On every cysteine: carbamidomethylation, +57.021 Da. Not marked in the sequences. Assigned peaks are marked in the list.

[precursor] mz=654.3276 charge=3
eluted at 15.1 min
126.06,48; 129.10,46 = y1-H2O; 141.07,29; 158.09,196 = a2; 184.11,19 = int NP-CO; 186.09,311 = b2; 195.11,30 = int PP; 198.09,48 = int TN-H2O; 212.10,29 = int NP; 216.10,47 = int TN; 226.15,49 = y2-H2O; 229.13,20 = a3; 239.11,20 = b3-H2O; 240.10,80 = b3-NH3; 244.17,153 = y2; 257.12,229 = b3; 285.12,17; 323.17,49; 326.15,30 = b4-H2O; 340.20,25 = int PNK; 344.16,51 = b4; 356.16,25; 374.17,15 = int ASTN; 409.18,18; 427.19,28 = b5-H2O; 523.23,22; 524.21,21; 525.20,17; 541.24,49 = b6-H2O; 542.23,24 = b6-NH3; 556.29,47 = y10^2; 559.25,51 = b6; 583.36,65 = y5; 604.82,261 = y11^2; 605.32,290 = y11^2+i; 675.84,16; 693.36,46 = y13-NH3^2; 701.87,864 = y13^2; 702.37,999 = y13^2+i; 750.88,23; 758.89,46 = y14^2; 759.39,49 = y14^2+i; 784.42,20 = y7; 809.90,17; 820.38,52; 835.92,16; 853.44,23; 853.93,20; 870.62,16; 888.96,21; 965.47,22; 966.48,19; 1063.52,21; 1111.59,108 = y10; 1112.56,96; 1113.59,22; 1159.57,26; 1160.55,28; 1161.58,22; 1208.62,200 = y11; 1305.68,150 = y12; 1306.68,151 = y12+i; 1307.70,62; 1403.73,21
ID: NAASTNPPPPETSNPNKPK (99%)
Modified residues: none; Precursor mass error: -2.1 ppm; Share of listed intensity explained: 86%; Cleavages seen: 11 of 18; Source protein: Bromodomain-containing protein 4 (BRD4, O60885); Organism: Homo sapiens; Neutral mass: 1959.961 Da; Residues the ladder does not order: N1-A2, P10-T12, S13-N14, P15-K17, P18-K19

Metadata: Derived from Homo sapiens. Ion dissociation was performed by HCD.